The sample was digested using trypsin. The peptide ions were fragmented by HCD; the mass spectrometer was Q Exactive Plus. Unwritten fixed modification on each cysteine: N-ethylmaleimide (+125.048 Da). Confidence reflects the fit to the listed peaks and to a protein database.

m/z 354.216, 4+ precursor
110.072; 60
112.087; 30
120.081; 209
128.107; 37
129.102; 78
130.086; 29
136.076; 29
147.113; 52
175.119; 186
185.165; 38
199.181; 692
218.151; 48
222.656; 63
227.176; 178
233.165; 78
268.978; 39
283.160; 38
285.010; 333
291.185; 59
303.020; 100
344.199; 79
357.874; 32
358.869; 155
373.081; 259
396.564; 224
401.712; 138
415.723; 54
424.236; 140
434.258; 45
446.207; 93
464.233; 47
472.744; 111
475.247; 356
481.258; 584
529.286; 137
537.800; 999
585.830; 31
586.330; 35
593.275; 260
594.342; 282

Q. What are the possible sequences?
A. LLLLNHEHLRR (confidence 99%)

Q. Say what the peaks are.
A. 175.12 y1, 222.66 y3(2+), 291.19 y4(2+), 424.24 y6(2+), 283.16 y6(3+), 481.26 y7(2+), 537.80 y8(2+), 358.87 y8(3+), 594.34 y9(2+), 396.56 y9(3+), 434.26 y10(3+), 227.18 b2, 415.72 y6-NH3(2+), 472.74 y7-NH3(2+), 529.29 y8-NH3(2+), 585.83 y9-NH3(2+), 199.18 a2, 110.07 H immonium, 112.09 R-NH3 immonium, 586.33 y9-NH3(2+) M+1

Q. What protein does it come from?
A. Trithorax group protein osa (osa, Q8IN94), residues 2229 to 2239; the same sequence is also encoded elsewhere (other genes: 1).

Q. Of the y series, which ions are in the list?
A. y1, y3, y4, y6, y7, y8, y9 and y10.

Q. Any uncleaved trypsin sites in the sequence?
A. Number missed: 1, directly after R10.